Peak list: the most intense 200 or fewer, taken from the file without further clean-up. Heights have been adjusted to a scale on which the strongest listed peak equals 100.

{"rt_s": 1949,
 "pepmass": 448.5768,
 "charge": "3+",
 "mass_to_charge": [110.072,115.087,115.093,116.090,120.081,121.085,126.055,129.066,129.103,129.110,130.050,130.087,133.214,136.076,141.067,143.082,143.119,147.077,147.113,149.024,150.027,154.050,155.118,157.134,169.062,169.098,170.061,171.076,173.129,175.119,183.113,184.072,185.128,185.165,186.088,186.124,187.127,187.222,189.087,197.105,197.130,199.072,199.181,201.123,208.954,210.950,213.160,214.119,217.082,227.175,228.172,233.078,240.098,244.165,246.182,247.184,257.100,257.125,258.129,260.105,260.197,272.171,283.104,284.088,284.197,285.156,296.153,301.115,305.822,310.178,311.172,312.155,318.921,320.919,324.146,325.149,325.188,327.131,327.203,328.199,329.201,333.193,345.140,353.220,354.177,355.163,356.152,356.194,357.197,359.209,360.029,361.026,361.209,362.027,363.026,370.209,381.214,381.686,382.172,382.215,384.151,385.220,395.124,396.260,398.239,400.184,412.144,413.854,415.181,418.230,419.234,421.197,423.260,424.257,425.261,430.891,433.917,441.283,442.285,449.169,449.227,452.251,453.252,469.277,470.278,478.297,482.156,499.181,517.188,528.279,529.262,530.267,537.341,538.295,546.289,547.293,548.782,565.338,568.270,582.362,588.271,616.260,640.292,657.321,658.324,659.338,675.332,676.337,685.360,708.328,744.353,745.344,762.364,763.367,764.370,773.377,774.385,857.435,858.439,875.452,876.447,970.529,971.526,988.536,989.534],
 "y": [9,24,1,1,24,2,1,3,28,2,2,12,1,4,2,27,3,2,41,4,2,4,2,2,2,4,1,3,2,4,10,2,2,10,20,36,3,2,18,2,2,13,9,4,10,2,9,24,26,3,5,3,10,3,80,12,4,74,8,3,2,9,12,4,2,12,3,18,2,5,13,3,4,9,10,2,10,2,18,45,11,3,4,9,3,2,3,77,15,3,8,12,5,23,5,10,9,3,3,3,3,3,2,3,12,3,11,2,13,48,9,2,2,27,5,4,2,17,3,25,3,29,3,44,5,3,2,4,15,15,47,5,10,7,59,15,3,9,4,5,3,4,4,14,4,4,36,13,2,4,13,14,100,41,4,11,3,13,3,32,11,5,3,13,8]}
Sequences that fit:
#1 AANVLLSEQGDVK, 0.99
Modified residues: none; Theoretical neutral mass: 1342.7092 Da; Error: -0.5 ppm; Share of listed intensity explained: 73%; Cleavages seen: 11 of 12
Ion assignments: a2 at 115.087; a2 iso1 at 116.090; y1-H2O at 129.103; y1-NH3 at 130.087; b2 at 143.082; y1 at 147.113; internal LS-CO at 173.129; internal LS-H2O at 183.113; internal VL-CO at 185.165; internal AN at 186.088; internal NV-CO at 186.124; internal NV-CO iso1 at 187.127; internal SE-CO at 189.087; internal SE-H2O at 199.072; internal LL-CO at 199.181; internal LS at 201.123; internal VL at 213.160; internal NV at 214.119; internal SE at 217.082; internal LL at 227.175; y2-H2O at 228.172; b3-NH3 at 240.098; y2 at 246.182; y2 iso1 at 247.184; b3 at 257.125; b3 iso1 at 258.129; internal ANV at 285.156; internal QGD at 301.115; internal SEQ-H2O at 327.131; internal NVL at 327.203; a4 at 328.199; a4 iso1 at 329.201; internal SEQ at 345.140; b4 at 356.194; b4 iso1 at 357.197; y3 at 361.209; y7(2+) at 381.686; internal ANVL at 398.239; internal QGDV at 400.184; y4 at 418.230; y4 iso1 at 419.234; a5 at 441.283; a5 iso1 at 442.285; b5-NH3 at 452.251; b5-NH3 iso1 at 453.252; b5 at 469.277; b5 iso1 at 470.278; y5-H2O at 528.279; y5-NH3 at 529.262; y5-NH3 iso1 at 530.267; y5 at 546.289; y5 iso1 at 547.293; b6-NH3 at 565.338; b6 at 582.362; y6-H2O at 657.321; y6-H2O iso1 at 658.324; y6 at 675.332; y6 iso1 at 676.337; y7-H2O at 744.353; y7-NH3 at 745.344; y7 at 762.364; y7 iso1 at 763.367; y7 iso2 at 764.370; y8-H2O at 857.435; y8-H2O iso1 at 858.439; y8 at 875.452; y9-H2O at 970.529; y9-H2O iso1 at 971.526; y9 at 988.536; y9 iso1 at 989.534

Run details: The material is from Homo sapiens. The enzyme used for digestion was trypsin. Fragmentation method: HCD.